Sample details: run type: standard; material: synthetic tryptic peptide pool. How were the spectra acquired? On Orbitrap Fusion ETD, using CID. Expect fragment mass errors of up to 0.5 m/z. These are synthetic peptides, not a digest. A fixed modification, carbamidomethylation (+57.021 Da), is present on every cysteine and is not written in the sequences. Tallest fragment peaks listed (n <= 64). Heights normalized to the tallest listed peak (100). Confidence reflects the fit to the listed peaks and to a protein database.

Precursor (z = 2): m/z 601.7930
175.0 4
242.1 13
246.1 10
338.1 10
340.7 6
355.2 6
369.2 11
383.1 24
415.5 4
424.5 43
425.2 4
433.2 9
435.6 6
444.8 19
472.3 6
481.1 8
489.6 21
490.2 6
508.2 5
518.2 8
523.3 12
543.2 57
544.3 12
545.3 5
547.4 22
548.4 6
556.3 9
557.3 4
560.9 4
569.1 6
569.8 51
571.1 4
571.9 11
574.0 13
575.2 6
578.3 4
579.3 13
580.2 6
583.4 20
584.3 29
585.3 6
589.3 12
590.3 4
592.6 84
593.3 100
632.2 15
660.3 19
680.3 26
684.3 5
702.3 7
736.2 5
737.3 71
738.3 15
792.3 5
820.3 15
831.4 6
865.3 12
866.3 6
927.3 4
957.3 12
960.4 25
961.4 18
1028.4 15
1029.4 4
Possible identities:
1) [-17.0265]-QLLQGHCHAR	0.98
Mods: cyclisation to pyroglutamate on the N-terminus; Chemical formula: C50H79N19O14S; Calculated monoisotopic mass: 1201.5775 Da; Precursor mass error: -5.0 ppm; Cleavages seen: 8 of 9; Observed mass: 1201.571 Da
Peak labels:
  592.6 p-H2O++
  737.3 y6
  543.2 y4
  680.3 y5
  960.4 y8-H2O
  383.1 y3
  489.6 y8++
  660.3 b6
  738.3 y6 isotope
  820.3 b7
  1028.4 b9
  957.3 b8
  544.3 y4 isotope
  865.3 y7
  523.3 b5
  369.2 y6++
  246.1 y2
  338.1 b3
  433.2 y7++
  340.7 y5++
  866.3 y7 isotope
  175.0 y1
  1029.4 b9 isotope